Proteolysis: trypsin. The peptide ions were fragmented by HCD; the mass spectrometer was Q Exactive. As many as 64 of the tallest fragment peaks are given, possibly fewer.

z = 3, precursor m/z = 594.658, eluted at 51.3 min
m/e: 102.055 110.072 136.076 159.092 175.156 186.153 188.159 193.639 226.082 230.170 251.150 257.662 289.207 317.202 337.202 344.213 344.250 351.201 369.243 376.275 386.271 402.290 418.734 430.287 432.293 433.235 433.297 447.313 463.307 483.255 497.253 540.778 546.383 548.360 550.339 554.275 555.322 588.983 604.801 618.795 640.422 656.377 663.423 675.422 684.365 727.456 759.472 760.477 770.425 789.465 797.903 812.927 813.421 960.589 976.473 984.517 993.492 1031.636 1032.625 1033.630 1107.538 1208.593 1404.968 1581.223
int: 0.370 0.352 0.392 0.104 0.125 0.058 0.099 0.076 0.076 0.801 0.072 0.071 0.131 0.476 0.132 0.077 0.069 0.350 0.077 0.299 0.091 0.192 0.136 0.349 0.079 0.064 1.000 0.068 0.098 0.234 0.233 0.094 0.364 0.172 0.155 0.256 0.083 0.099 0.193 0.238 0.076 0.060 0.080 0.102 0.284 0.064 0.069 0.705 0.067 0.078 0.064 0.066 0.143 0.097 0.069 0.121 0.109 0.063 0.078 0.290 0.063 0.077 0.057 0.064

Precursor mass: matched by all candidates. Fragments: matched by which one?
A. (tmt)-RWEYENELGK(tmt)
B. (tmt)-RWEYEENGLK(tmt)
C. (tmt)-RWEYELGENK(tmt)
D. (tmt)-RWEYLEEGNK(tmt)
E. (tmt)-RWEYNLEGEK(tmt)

A
In terms of matched b and y ions, the counts are 13 for A, 9 for B, 7 for C, 4 for D and 4 for E.

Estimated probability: 0.99
What each peak is:
102.055	imm. E
136.076	imm. Y
159.092	imm. W
193.639	b1^2
230.170	intact tag
351.201	b3^2
376.275	y1
386.271	b1
433.297	y2
497.253	b5^2
546.383	y3
554.275	b6^2
555.322	b2-17
588.983	p-17^3
618.795	b7^2
675.422	y4
684.365	b3-17
789.465	y5
976.473	b5-17
993.492	b5
1107.538	b6